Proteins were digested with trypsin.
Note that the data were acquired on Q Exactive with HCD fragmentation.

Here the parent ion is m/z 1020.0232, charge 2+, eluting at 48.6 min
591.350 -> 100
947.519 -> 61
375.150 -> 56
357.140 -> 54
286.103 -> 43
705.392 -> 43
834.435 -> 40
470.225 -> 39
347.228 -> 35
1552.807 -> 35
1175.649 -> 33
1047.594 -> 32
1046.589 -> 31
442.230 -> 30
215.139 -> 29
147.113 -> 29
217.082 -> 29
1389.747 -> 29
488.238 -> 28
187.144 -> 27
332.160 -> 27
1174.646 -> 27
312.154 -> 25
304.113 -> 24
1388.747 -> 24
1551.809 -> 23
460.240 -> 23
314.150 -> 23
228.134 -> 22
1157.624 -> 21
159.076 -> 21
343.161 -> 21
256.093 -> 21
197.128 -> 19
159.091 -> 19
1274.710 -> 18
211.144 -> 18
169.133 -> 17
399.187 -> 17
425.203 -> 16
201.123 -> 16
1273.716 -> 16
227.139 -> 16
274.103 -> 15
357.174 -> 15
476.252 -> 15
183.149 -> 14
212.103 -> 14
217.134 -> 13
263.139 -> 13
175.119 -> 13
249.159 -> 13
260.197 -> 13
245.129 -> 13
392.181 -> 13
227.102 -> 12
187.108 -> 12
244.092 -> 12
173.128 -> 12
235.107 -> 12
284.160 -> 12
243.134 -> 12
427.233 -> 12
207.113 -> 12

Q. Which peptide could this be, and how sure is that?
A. ASDTLYDVQVIENPFSIK [99%]

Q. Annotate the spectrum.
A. 147.113 [y1], 159.076 [b2], 173.128 [SI-CO internal], 187.144 [TL-CO internal], 197.128 [TL-H2O internal], 201.123 [SI internal], 207.113 [FS-CO internal], 212.103 [NP internal], 215.139 [TL internal], 217.082 [DT internal], 217.134 [PF-CO internal], 228.134 [VQ internal], 235.107 [FS internal], 243.134 [IE internal], 244.092 [EN internal], 245.129 [PF internal], 256.093 [b3-H2O], 260.197 [y2], 274.103 [b3], 286.103 [SDT-H2O internal], 304.113 [SDT internal], 314.150 [PFS-H2O internal], 332.160 [PFS internal], 343.161 [DVQ internal], 347.228 [y3], 357.140 [b4-H2O], 357.174 [IEN internal], 375.150 [b4], 392.181 [LYD internal], 442.230 [DVQV internal], 460.240 [a5], 470.225 [b5-H2O], 488.238 [b5], 591.350 [y5], 705.392 [y6], 834.435 [y7], 947.519 [y8], 1046.589 [y9], 1047.594 [y9 isotope], 1157.624 [y10-NH3], 1174.646 [y10], 1175.649 [y10 isotope], 1273.716 [y11], 1274.710 [y11 isotope], 1388.747 [y12], 1389.747 [y12 isotope], 1551.809 [y13], 1552.807 [y13 isotope]

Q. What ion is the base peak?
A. Ion y5 is the peak at m/z 591.350: the last 5 residues (PFSIK), charge 1+.

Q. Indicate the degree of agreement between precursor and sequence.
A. Referenced to the computed m/z of 1020.0202, the error is +2.9 ppm.

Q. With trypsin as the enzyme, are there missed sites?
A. No site was missed.